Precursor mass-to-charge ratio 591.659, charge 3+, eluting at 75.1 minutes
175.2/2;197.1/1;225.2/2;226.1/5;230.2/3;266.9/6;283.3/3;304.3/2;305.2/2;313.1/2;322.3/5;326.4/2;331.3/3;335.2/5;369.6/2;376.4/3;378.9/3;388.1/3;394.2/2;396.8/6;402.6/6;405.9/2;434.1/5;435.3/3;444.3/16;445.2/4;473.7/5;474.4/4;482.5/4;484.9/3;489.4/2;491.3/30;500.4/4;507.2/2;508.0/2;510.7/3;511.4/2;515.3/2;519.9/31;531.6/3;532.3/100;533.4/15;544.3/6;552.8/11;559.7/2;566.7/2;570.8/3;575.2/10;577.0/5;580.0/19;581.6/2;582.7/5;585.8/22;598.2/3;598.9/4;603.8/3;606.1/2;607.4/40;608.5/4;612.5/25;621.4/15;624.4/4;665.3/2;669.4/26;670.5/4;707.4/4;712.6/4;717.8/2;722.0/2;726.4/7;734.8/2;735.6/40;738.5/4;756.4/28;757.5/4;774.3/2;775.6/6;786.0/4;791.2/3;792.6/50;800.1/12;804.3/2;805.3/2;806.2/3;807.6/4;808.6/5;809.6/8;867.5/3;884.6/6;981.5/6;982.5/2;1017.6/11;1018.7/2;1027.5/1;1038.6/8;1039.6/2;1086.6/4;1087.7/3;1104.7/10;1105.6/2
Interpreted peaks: 532.3: y4; 792.6: b5; 735.6: b4; 607.4: b3; 519.9: y9++; 491.3: y8++; 756.4: y6; 669.4: y5; 612.5: b9-H2O++; 585.8: precursor-H2O+++; 444.3: b2; 533.4: y4 isotope; 621.4: b9++; 800.1: b12++; 552.8: b8++; 1017.6: b7; 1104.7: b8; 1038.6: y9; 726.4: b11++; 981.5: y8; 884.6: y7; 322.3: y2; 757.5: y6 isotope; 608.5: b3 isotope; 670.5: y5 isotope; 1086.6: b8-H2O; 445.2: b2 isotope; 331.3: b1; 378.9: y6++; 1087.7: b8-H2O isotope; 1039.6: y9 isotope; 515.3: y4-NH3; 1018.7: b7 isotope; 1105.6: b8 isotope; 982.5: y8 isotope
Best candidate: (tmt)-TLYQGPQSHPIFR, almost certain
Elemental formula: C79[13C]4H126N21[15N]O21
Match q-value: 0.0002
Source protein: Highly reducing polyketide synthase sdnO (PAPYR_8743, A0ABQ8UFG9)
Measured neutral mass: 1771.955 Da
Residues the ladder does not order: P10-I11

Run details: The sample was sourced from Paratrimastix pyriformis. Conditions of this sample: material: cells; tmt channels: differential centrifugation subcellular fractions (LOPIT). The sample was digested using trypsin. Setup: Orbitrap Fusion, CID. Fragment tolerance: 0.5 m/z.